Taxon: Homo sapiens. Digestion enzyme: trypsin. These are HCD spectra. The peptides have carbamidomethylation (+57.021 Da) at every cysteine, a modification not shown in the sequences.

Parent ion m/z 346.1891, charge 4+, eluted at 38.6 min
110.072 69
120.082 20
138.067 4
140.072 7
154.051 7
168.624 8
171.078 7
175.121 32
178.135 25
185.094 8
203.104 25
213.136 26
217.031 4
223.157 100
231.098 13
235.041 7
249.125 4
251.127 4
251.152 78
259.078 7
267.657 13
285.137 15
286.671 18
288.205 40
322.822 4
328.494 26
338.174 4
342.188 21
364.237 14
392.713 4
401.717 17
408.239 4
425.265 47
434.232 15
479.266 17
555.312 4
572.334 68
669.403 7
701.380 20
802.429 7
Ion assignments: 175.121 = y1 +R, 288.205 = y2 +L, 425.265 = y3 +H, 213.136 = y3^2, 572.334 = y4 +F, 286.671 = y4^2, 701.380 = y5 +E, 802.429 = y6 +T, 401.717 = y6^2, 251.152 = b2 +HI, 364.237 = b3 +L, 479.266 = b4 +N[+0.9840], 408.239 = y3-NH3, 555.312 = y4-NH3, 342.188 = y5-H2O^2, 392.713 = y6-H2O^2, 223.157 = a2, 185.094 = internal TT-H2O, 203.104 = internal TT, 231.098 = internal TE, 285.137 = internal FH, 110.072 = imm(H), 120.082 = imm(F)
Best hit: HILN[+0.9840]TTEFHLR (99%)
Mods: deamidation on N4
Calculated mass: 1380.7150 Da
Mass error: +8.9 ppm
Cleavages seen: 9 of 10
Source protein: WD repeat-containing protein WRAP73 (WRAP73, Q9P2S5)
Organism: Homo sapiens
Observed mass: 1380.727 Da